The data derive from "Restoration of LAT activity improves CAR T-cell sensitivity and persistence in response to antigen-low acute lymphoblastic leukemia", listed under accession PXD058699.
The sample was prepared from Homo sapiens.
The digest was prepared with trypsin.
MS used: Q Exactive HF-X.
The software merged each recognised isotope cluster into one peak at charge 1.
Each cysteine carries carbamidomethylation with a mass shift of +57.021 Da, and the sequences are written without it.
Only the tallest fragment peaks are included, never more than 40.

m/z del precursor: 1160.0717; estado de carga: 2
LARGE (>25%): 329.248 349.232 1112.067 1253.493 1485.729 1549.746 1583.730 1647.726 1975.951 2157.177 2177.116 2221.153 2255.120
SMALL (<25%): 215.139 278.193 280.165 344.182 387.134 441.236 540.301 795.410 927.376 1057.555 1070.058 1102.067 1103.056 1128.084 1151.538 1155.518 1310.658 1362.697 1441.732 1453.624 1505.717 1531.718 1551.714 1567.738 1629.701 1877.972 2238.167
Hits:
#1 TLEPVK[Label:2H(4)]PPTVPNDYM[Oxidation]TS[Phospho]PAR[Label:13C(6)]	moderate
#2 TLEPVK[Label:2H(4)]PPTVPNDYM[Oxidation]T[Phospho]SPAR[Label:13C(6)]	very low
Source protein: Abl interactor 1 (ABI1, Q8IZP0)
Residues: 200-219
Fragment matches (first sequence):
329.248 int. PVK[Label:2H(4)]
1549.746 y14-H3PO4
1647.726 y14
1583.730 y14-CH4SO
349.232 y3
1975.951 y17
1253.493 y10
215.139 b2
1453.624 y12
540.301 b5
441.236 b4
344.182 b3
927.376 y7
1877.972 y17-H3PO4
1629.701 y14-H2O
1151.538 parent-NH3++
1155.518 y10-H3PO4